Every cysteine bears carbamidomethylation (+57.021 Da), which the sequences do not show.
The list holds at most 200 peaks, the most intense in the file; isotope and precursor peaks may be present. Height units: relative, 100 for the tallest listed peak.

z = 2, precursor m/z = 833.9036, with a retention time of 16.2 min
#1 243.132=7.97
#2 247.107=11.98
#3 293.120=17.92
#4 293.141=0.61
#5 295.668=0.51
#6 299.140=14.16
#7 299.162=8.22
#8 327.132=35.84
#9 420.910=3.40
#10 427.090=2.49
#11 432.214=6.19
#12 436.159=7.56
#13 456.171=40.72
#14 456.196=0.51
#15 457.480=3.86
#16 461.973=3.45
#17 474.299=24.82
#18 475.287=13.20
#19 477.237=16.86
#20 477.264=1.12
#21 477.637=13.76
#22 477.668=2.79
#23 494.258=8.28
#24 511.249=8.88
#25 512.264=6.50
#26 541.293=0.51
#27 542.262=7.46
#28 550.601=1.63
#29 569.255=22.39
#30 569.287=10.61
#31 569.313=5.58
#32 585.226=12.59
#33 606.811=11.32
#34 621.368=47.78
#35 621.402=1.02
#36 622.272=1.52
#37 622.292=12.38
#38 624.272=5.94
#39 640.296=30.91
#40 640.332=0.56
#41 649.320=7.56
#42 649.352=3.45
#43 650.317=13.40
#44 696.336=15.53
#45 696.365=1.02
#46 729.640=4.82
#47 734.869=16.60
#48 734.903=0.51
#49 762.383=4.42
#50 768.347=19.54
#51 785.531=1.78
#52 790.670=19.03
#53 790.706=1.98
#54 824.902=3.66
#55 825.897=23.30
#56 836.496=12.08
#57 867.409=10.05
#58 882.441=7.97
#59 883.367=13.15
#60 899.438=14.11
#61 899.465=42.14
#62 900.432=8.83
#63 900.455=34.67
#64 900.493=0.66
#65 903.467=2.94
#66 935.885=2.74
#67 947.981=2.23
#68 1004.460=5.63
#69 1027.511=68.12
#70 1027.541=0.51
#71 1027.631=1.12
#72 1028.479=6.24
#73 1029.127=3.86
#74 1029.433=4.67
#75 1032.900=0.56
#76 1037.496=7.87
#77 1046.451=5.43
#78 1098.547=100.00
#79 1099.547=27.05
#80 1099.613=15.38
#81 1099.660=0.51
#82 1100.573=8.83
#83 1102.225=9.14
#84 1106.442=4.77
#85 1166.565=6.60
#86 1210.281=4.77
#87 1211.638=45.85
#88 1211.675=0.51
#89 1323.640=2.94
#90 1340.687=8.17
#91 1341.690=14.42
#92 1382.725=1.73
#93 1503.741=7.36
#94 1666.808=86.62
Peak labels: 1098.547 y9 | 1666.808 precursor | 1027.511 y8 | 621.368 y5 | 1211.638 y10 | 899.465 y7 | 456.171 b3 | 327.132 b2 | 640.296 b5 | 1099.547 y9 iso1 | 474.299 y4 | 569.255 b4 | 768.347 b6 | 299.140 a2 | 883.367 b7 | 622.292 b5-H2O | 511.249 internal YFSL | 1340.687 y11 | 243.132 internal EL | 882.441 y7-NH3 | 1503.741 y12 | 1046.451 b8 | 1029.433 b8-NH3 | 824.902 precursor-H2O^2+ | 1323.640 y11-NH3
Peptide call: YYELAQDYFSLVR
Conf.: 99%
Other possibilities: none found
Mods: none
Molecular formula: C79H111N17O23
Monoisotopic mass: 1665.8039 Da
Error: -6.7 ppm
Matched intensity: 59%
Cleavages seen: 9 of 12
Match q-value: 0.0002
Measured neutral mass: 1665.793 Da
Order taken from the database: S10-R13

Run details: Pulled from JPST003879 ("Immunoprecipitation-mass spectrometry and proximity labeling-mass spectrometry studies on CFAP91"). Species: Mus musculus. Sample details: method: nanoLC-MS/MS, timsTOF Pro. The peptides result from digestion with trypsin.